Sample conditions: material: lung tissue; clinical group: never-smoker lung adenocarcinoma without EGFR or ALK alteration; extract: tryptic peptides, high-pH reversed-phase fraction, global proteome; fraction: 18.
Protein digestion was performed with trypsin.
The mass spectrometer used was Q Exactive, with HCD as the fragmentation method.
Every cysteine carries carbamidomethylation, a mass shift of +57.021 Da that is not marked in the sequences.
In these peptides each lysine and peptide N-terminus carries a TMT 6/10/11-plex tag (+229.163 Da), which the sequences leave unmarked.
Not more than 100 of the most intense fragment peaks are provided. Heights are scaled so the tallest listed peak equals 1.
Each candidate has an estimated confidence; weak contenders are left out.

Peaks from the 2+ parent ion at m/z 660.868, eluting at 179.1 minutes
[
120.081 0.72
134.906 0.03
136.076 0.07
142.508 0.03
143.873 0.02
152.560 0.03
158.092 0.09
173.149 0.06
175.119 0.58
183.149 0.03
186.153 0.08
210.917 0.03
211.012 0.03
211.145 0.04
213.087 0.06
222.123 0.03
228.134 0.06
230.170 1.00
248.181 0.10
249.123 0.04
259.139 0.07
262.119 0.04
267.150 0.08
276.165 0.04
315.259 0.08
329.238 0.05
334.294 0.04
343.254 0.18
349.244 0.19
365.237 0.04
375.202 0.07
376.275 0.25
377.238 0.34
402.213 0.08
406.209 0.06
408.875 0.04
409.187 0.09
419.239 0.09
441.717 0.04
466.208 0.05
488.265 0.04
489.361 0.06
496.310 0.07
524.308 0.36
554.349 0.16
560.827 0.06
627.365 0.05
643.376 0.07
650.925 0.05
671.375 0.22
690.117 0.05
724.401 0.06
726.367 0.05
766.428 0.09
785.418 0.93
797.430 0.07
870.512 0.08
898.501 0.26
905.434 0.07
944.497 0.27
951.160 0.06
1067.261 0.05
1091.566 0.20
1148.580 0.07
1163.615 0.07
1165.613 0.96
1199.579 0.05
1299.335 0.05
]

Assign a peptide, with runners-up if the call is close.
{"FFFNIFTR": "99%"}

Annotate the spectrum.
175.119 = y1 | 276.165 = y2 | 797.430 = y6 | 944.497 = y7 | 377.238 = b1 | 524.308 = b2 | 671.375 = b3 | 785.418 = b4 | 898.501 = b5 | 158.092 = y1-NH3 | 259.139 = y2-NH3 | 406.209 = y3-NH3 | 349.244 = a1 | 496.310 = a2 | 643.376 = a3 | 870.512 = a5 | 228.134 = internal NI | 249.123 = internal FT | 262.119 = internal FN | 375.202 = internal FNI | 409.187 = internal FFN | 120.081 = imm(F) | 230.170 = whole tag

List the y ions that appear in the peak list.
y1, y2, y6 and y7.